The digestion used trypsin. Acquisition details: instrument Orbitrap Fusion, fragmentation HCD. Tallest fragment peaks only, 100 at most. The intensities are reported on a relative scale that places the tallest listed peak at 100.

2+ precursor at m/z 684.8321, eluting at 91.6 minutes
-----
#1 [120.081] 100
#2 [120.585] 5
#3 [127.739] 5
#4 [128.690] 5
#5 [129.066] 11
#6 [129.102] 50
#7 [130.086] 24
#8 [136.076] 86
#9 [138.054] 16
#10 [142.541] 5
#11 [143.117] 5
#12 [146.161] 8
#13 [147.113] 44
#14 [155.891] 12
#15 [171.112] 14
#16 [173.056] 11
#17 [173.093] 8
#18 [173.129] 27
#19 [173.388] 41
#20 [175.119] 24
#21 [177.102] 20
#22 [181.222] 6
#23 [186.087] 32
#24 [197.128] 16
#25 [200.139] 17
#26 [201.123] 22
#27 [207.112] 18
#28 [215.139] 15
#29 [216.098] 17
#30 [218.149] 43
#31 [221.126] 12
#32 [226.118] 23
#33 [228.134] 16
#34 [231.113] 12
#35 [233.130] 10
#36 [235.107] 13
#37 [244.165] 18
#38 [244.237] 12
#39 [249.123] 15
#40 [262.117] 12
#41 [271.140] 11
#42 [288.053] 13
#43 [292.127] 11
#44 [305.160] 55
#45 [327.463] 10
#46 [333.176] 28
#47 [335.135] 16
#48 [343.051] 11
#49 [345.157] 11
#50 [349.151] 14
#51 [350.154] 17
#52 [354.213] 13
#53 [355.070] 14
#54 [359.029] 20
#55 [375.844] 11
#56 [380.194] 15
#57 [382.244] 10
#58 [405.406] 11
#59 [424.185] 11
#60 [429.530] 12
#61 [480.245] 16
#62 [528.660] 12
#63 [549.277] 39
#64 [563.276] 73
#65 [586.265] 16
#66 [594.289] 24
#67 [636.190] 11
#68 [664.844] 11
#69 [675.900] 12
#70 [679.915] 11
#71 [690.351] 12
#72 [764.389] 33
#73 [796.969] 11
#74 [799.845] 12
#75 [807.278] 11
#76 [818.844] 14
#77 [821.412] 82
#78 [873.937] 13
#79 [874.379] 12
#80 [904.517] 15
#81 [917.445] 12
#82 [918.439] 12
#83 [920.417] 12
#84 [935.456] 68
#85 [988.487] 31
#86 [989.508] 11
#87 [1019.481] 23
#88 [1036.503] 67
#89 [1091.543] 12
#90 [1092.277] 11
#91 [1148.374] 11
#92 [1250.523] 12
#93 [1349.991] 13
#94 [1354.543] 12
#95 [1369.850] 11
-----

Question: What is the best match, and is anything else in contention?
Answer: AGGFTNGGLNFDAK (99%)

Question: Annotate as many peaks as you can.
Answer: 120.081 is imm. F | 129.066 is b2 | 129.102 is y1-H2O | 130.086 is y1-NH3 | 147.113 is y1 | 186.087 is b3 | 200.139 is y2-H2O | 201.123 is y2-NH3 | 218.149 is y2 | 228.134 is internal-GGL | 262.117 is internal-GGF | 333.176 is y3 | 480.245 is y4 | 594.289 is y5 | 690.351 is y6-NH3 | 764.389 is y7 | 821.412 is y8 | 917.445 is y9-H2O | 918.439 is y9-NH3 | 935.456 is y9 | 1019.481 is y10-NH3

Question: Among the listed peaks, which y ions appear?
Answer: y1, y2, y3, y4, y5, y7, y8 and y9.

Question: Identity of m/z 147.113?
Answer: Identity of m/z 147.113: y1 - the last residue (K), charge 1+.

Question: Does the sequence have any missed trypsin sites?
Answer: There are none.